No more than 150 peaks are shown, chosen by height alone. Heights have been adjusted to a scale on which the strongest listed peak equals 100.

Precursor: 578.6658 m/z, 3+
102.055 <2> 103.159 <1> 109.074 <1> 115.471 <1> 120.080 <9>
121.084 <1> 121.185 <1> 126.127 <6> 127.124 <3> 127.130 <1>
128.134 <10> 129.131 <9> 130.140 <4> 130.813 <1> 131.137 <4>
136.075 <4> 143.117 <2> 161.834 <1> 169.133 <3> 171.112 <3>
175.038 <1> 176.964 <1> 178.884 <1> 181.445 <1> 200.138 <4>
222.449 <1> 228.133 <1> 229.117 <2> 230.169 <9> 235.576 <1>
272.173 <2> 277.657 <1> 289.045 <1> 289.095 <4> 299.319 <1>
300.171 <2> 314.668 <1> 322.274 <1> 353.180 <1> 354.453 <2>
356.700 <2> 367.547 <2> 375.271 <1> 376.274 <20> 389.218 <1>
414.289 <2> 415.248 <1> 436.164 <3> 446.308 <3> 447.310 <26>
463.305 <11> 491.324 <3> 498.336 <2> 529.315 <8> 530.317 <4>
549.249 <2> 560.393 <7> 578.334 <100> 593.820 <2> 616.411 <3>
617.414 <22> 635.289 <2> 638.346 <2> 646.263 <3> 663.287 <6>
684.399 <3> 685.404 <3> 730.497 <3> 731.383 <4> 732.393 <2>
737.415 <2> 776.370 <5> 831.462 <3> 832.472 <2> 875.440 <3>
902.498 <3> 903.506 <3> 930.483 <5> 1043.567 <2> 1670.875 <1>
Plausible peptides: {"NIC(+57.02)QFLVEIGLAK(+229.16)": "99%"}
PTMs: carbamidomethylation on C3 and a TMT 6/10/11-plex tag on K13
Elemental formula: C76[13C]4H133N18[15N]O21S
Calculated monoisotopic mass: 1732.9749 Da
Precursor error: +0.4 ppm
Intensity explained: 45%
Bonds covered: 9 of 12
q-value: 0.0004
Precursor neutral mass: 1732.976 Da
Stretches of unproven order: N1-I2, C3-F5
Peak labels: 102.06 -> imm E; 120.08 -> imm F; 121.08 -> imm F 13C; 126.13 -> tag reporter; 127.12 -> tag reporter; 127.13 -> tag reporter; 128.13 -> tag reporter; 129.13 -> tag reporter; 130.14 -> tag reporter; 131.14 -> tag reporter; 143.12 -> int IG-28; 171.11 -> int IG; 200.14 -> a2; 228.13 -> b2; 229.12 -> int VE; 230.17 -> intact tag; 289.10 -> int C(+57.02)Q; 376.27 -> y1; 389.22 -> int QFL; 436.16 -> int C(+57.02)QF; 447.31 -> y2; 549.25 -> int IC(+57.02)QF; 560.39 -> y3; 617.41 -> y4; 635.29 -> a5; 646.26 -> b5-17; 663.29 -> b5; 730.50 -> y5; 776.37 -> b6; 875.44 -> b7

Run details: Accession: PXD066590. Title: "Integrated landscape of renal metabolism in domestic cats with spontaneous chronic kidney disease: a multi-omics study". Taxonomy: Felis catus. The study profiles metabolic reprogramming in the kidneys of domestic cats with spontaneous chronic kidney disease, comparing healthy controls, early-stage (IRIS 1/2) and late-stage (IRIS 3/4) CKD. Renal cortex and medulla proteomes were measured with TMT 6-plex multiplexing, with pooled reference channels in every set, alongside serum metabolomics and tissue RNA-seq. Protease used: trypsin. MS used: Orbitrap Fusion Lumos.